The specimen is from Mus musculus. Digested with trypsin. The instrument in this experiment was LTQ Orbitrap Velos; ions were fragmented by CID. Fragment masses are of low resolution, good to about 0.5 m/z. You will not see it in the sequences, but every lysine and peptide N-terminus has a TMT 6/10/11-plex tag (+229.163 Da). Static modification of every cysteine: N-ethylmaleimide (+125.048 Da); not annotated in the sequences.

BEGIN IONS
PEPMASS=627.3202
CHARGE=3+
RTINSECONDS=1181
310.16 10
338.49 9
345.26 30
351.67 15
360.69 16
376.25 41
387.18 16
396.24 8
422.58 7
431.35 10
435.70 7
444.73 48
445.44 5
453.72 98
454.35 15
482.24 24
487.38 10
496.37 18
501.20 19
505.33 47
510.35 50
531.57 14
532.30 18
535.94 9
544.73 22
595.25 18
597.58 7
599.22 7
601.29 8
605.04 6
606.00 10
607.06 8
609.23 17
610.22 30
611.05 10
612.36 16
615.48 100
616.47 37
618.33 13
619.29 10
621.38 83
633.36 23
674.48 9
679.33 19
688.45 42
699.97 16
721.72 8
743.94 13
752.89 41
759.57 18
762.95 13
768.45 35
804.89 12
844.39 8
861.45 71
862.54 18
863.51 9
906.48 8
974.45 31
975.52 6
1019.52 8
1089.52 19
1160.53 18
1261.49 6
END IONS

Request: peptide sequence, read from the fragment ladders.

The neutral mass is 1878.939 Da for the 3+ precursor at m/z 627.3202.

Start at 19.018 (water plus a proton) and follow the y series from the C-terminus:
y1 376.25: +357.23 = K(+229.16)
y2 505.33: +129.08 = E
y3 633.36: +128.03 = Q
y4 861.45: +228.09 = C(+125.05)
y5 974.45: +113.00 = L/I
y6 1089.52: +115.07 = D
y7 1160.53: +71.01 = A
y8 1261.49: +100.96 = T
The last y ion falls 618.46 short of MH+, which corresponds to an open gap

Stepping through the b ions from the N-terminus, beginning from a proton (1.007):
b1 345.26: +344.25 = D with the terminal +229.16
b2 482.24: +136.98 = H
b ion 906.48: +424.24 = an open gap
b ion 1019.52: +113.04 = L/I

Between the cleavages of b 482.24 and y 1261.49, by the precursor mass: 137.22 = H

Matched peptide: DHHTADLCQEK. Calculated mass: 1878.930 Da. The steps do not tell L from I, so the letters chosen there are not shown by the ladders.

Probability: 99%
Identified fragments:
m/z 376.25: y_1
m/z 505.33: y_2
m/z 633.36: y_3
m/z 861.45: y_4
m/z 431.35: y_4++
m/z 974.45: y_5
m/z 1089.52: y_6
m/z 1160.53: y_7
m/z 1261.49: y_8
m/z 699.97: y_9++
m/z 768.45: y_10++
m/z 345.26: b_1
m/z 482.24: b_2
m/z 310.16: b_3++
m/z 360.69: b_4++
m/z 396.24: b_5++
m/z 906.48: b_6
m/z 453.72: b_6++
m/z 1019.52: b_7
m/z 510.35: b_7++
m/z 688.45: b_9++
m/z 752.89: b_10++
m/z 844.39: y_4-NH3
m/z 601.29: b_3-H2O
m/z 387.18: b_5-H2O++
m/z 444.73: b_6-H2O++
m/z 501.20: b_7-H2O++
m/z 615.48: b_8-H2O++
m/z 679.33: b_9-H2O++
m/z 743.94: b_10-H2O++
m/z 621.38: prec-H2O+++
m/z 862.54: y_4 M+1
m/z 975.52: y_5 M+1